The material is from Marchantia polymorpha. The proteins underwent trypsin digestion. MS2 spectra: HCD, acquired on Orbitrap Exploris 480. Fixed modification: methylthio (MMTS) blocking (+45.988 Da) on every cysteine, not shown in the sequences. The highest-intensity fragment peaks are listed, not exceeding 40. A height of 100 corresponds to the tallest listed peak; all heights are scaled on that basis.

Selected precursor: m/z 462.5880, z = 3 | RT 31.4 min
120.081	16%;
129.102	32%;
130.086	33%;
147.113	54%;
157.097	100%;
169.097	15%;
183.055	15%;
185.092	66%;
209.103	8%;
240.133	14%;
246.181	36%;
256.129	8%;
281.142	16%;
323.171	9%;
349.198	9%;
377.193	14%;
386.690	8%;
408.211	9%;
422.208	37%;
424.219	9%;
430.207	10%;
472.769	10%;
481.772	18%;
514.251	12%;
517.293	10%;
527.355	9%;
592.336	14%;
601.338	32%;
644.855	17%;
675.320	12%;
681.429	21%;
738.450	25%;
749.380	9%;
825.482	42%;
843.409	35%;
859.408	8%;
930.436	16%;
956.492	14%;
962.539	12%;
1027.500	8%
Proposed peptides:
  PSPAAHSGPGPAIVK	99%
Explained intensity: 79%; Bond coverage: 11 of 14; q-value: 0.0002; Protein match: MI domain-containing protein (AXG93_960s1220, A0A176VG49); Protein positions: 213-227; Measured neutral mass: 1384.742 Da
Annotated peaks:
129.102 → y1-H2O
130.086 → y1-NH3
147.113 → y1
157.097 → a2
169.097 → internal PA
185.092 → b2
209.103 → internal AH
240.133 → internal PAA
246.181 → y2
256.129 → internal SPA
281.142 → b6(2+)
323.171 → internal PGPA
377.193 → internal PAAH
424.219 → b5
430.207 → b10(2+)
472.769 → y10-H2O(2+)
481.772 → y10(2+)
514.251 → b12(2+)
517.293 → y11(2+)
527.355 → y5
592.336 → y13-H2O(2+)
601.338 → y13(2+)
644.855 → y14(2+)
681.429 → y7
738.450 → y8
825.482 → y9
859.408 → b10
962.539 → y10
1027.500 → b12